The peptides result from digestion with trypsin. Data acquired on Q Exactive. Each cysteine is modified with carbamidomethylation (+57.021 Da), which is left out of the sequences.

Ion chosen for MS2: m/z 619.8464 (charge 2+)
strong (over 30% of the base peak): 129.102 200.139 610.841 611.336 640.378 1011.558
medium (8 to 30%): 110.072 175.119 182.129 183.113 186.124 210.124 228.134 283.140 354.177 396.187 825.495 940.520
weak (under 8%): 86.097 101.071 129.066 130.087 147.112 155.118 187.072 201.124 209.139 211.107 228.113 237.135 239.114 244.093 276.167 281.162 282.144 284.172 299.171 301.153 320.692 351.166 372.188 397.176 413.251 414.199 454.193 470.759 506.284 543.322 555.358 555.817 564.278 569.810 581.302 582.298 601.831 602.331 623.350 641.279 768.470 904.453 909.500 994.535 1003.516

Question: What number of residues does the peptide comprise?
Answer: Length: 12 residues.

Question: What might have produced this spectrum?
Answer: QVADGKPGPITR
Chance of being right: 99%

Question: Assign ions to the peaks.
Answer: 640.38 is y6; 611.34 is precursor-NH3^2; 200.14 is a2; 610.84 is precursor-H2O^2; 1011.56 is y10; 186.12 is GK internal; 825.50 is y8; 228.13 is b2; 940.52 is y9; 210.12 is b2-H2O; 175.12 is y1; 396.19 is b4-H2O; 506.28 is y10^2; 281.16 is b3-H2O; 282.14 is b3-NH3; 581.30 is b6-H2O; 299.17 is b3; 244.09 is ADG internal; 413.25 is y8^2; 543.32 is y5; 301.15 is DGK internal; 211.11 is b2-NH3; 101.07 is a1; 397.18 is b4-NH3; 555.82 is y11^2; 320.69 is y6^2; 187.07 is AD internal; 768.47 is y7; 623.35 is y6-NH3; 276.17 is y2; 414.20 is b4; 86.10 is immonium L/I; 372.19 is ADGK internal; 454.19 is b5-NH3; 994.54 is y10-NH3; 470.76 is y9^2